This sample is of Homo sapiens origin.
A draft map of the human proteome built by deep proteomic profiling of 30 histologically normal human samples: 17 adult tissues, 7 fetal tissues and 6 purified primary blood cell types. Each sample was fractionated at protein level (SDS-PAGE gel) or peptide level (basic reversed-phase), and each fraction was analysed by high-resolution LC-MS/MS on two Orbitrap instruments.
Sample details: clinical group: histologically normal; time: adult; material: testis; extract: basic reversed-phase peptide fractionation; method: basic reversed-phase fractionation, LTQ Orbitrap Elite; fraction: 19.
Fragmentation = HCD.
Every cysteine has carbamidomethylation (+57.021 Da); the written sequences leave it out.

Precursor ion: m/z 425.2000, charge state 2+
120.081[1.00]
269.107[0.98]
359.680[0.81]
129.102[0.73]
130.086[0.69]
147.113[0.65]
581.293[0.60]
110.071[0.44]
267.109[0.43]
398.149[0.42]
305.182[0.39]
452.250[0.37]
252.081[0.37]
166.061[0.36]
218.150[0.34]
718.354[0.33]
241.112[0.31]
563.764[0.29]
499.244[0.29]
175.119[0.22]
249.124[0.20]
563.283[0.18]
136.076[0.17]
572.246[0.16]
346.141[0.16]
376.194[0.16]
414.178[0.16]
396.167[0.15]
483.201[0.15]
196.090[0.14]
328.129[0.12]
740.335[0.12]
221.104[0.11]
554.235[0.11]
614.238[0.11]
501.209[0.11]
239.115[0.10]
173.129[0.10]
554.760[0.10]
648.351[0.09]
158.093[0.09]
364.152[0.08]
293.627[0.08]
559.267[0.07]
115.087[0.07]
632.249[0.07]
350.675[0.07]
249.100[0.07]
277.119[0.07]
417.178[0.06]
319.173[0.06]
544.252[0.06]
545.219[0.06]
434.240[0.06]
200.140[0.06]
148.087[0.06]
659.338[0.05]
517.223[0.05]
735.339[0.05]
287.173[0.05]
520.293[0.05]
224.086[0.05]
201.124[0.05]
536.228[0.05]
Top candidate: MHEFSAK (prob. 0.99)
Molecular formula: C37H56N10O11S
Calculated monoisotopic mass: 848.3851 Da
Share of listed intensity explained: 73%
Cleavages seen: 6 of 6
Source protein: Phospholipid hydroperoxide glutathione peroxidase GPX4 (GPX4, P36969)
Location: 41-47
Fragment ions:
120.081[1.00] imm. F
269.107[0.98] b2
359.680[0.81] y6++
129.102[0.73] y1-H2O
130.086[0.69] y1-NH3
147.113[0.65] y1
581.293[0.60] y5
110.071[0.44] imm. H
267.109[0.43] internal HE
398.149[0.42] b3
305.182[0.39] y3
452.250[0.37] y4
252.081[0.37] unassigned
166.061[0.36] unassigned
218.150[0.34] y2
718.354[0.33] y6
241.112[0.31] a2
563.764[0.29] unassigned
499.244[0.29] unassigned
175.119[0.22] unassigned
249.124[0.20] internal EF-CO
563.283[0.18] y5-H2O
136.076[0.17] unassigned
572.246[0.16] unassigned
346.141[0.16] internal EFS-H2O
376.194[0.16] unassigned
414.178[0.16] internal HEF
396.167[0.15] internal HEF-H2O
483.201[0.15] unassigned
196.090[0.14] unassigned
328.129[0.12] unassigned
740.335[0.12] unassigned
221.104[0.11] unassigned
554.235[0.11] unassigned
614.238[0.11] b5-H2O
501.209[0.11] internal HEFS
239.115[0.10] internal HE-CO
173.129[0.10] unassigned
554.760[0.10] unassigned
648.351[0.09] unassigned
158.093[0.09] unassigned
364.152[0.08] internal EFS
293.627[0.08] unassigned
559.267[0.07] unassigned
115.087[0.07] unassigned
632.249[0.07] b5
350.675[0.07] y6-H2O++
249.100[0.07] internal HE-H2O
277.119[0.07] internal EF
417.178[0.06] unassigned
319.173[0.06] unassigned
544.252[0.06] unassigned
545.219[0.06] b4
434.240[0.06] y4-H2O
200.140[0.06] y2-H2O
148.087[0.06] unassigned
659.338[0.05] unassigned
517.223[0.05] a4
735.339[0.05] unassigned
287.173[0.05] y3-H2O
520.293[0.05] unassigned
224.086[0.05] unassigned
201.124[0.05] y2-NH3
536.228[0.05] unassigned